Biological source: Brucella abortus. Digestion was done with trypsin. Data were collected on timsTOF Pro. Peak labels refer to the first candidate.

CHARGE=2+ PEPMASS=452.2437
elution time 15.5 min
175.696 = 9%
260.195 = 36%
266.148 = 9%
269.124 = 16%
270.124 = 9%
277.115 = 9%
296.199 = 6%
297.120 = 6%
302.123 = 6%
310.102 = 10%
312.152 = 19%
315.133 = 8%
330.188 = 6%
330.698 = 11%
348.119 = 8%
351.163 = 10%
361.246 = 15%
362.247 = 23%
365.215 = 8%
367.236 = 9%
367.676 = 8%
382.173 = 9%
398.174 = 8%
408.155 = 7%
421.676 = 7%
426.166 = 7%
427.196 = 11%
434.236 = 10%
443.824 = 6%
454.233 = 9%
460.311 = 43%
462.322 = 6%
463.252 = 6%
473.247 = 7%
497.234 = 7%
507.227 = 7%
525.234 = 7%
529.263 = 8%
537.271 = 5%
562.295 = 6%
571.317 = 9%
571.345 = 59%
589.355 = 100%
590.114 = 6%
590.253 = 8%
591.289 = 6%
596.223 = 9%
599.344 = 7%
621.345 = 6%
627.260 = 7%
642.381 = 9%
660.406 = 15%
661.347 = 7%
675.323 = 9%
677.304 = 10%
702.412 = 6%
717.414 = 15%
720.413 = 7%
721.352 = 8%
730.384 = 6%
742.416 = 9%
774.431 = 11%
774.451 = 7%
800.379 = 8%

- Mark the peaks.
  - y2 +LK, 260.195
- y3 +T, 361.246
- y4 +V, 460.311
- y5 +E, 589.355
- y6 +A, 660.406
- y6 2+, 330.698
- y7 +G, 717.414
- y8 +G, 774.431
- b4, 315.133
- y5-H2O, 571.345
- y6-H2O, 642.381
- b4-H2O, 297.120
- b5-H2O, 426.166
- b6-H2O, 525.234

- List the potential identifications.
  1) EGGAEVTLK - 0.99